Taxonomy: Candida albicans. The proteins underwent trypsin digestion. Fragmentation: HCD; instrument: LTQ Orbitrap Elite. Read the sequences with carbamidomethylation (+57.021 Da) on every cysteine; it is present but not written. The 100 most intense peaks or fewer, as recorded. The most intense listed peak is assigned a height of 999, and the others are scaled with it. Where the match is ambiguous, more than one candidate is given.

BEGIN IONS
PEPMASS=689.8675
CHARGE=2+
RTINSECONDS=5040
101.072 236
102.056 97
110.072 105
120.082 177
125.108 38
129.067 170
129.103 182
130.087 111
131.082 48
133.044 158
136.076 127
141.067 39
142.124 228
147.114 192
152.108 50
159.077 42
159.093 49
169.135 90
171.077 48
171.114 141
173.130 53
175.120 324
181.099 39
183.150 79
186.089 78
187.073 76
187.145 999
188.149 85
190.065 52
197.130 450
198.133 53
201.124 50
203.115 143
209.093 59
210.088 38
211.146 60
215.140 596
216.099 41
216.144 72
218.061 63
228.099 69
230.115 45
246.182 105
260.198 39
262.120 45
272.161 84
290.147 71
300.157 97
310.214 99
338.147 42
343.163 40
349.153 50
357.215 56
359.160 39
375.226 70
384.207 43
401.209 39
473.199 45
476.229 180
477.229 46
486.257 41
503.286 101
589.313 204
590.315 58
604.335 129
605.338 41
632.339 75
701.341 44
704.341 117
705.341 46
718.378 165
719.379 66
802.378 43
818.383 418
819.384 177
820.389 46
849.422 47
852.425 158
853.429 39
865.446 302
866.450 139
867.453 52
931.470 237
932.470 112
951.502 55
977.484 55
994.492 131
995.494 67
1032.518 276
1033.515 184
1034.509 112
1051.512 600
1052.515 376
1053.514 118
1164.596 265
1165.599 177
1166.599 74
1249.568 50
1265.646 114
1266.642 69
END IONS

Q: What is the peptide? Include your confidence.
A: ITLGEFNTQEVK (confident)

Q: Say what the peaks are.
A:
immonium Q 101.072
immonium E 102.056
immonium F 120.082
y1-H2O 129.103
y1-NH3 130.087
y1 147.114
int(GE-CO) 159.077
int(LG) 171.114
int(GE) 187.073
a2 187.145
a2 M+1 188.149
b2-H2O 197.130
b2-H2O M+1 198.133
b2 215.140
int(NT) 216.099
b2 M+1 216.144
int(TQ) 230.115
y2 246.182
int(FN) 262.120
int(TLG) 272.161
int(LGE) 300.157
b3-H2O 310.214
y3-H2O 357.215
int(TQE) 359.160
y3 375.226
int(NTQE) 473.199
y4-NH3 486.257
y4 503.286
y5 604.335
y5 M+1 605.338
y6 718.378
y6 M+1 719.379
y7 865.446
y7 M+1 866.450
y7 M+2 867.453
y8 994.492
y8 M+1 995.494
y9 1051.512
y9 M+1 1052.515
y9 M+2 1053.514
y10 1164.596
y10 M+1 1165.599
y10 M+2 1166.599
y11 1265.646
y11 M+1 1266.642
Apparently also in the isolation window: GAGCTINDIWDR/2 at m/z 689.32, with b2 129.067, y1 175.120, b3 186.089, y2 290.147, y3 476.229, y4 589.313, y5 704.341, y6 818.383, y7 931.470, y8 1032.518, y10 1249.568